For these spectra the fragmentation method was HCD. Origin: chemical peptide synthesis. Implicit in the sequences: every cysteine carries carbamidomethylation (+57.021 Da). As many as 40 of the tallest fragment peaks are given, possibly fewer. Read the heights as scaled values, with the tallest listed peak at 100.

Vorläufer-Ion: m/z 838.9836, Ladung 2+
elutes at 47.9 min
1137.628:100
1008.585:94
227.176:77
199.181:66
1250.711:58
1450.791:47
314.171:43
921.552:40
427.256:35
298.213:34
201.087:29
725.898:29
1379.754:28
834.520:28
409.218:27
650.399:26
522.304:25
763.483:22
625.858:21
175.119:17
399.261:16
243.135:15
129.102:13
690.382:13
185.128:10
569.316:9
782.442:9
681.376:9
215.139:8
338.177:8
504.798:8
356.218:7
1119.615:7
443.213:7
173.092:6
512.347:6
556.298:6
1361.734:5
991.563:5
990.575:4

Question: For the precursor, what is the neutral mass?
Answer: By the relation M = (m/z − 1.00728) × 2, M is 1675.953 Da.

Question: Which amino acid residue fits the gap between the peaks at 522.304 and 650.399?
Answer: That is a gap of 128.095, so it matches lysine (K) (residue mass 128.095).

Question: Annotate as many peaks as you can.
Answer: 175.119 [y1 +R] | 409.218 [y3 +AY] | 522.304 [y4 +I] | 650.399 [y5 +K] | 763.483 [y6 +L] | 834.520 [y7 +A] | 921.552 [y8 +S] | 1008.585 [y9 +S] | 504.798 [y9++] | 1137.628 [y10 +E] | 569.316 [y10++] | 1250.711 [y11 +L] | 625.858 [y11++] | 1379.754 [y12 +E] | 690.382 [y12++] | 1450.791 [y13 +A] | 725.898 [y13++] | 782.442 [y14++ +L] | 227.176 [b2 +LL] | 298.213 [b3 +A] | 427.256 [b4 +E] | 990.575 [y9-H2O] | 991.563 [y9-NH3] | 1119.615 [y10-H2O] | 1361.734 [y12-H2O] | 681.376 [y12-H2O++] | 199.181 [a2] | 399.261 [a4] | 173.092 [internal AE-CO] | 185.128 [internal LA] | 201.087 [internal AE] | 215.139 [internal EL-CO] | 243.135 [internal EL] | 314.171 [internal LAE] | 443.213 [internal AELE]

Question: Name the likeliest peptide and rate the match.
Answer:
#1 LLAELESSALKIAYR (very strong)

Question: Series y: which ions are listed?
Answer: y1, y3, y4, y5, y6, y7, y8, y9, y10, y11, y12, y13 and y14.

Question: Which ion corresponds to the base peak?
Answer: The annotation at m/z 1137.628 is y10, which stands for the last 10 residues (ESSALKIAYR), charge 1+.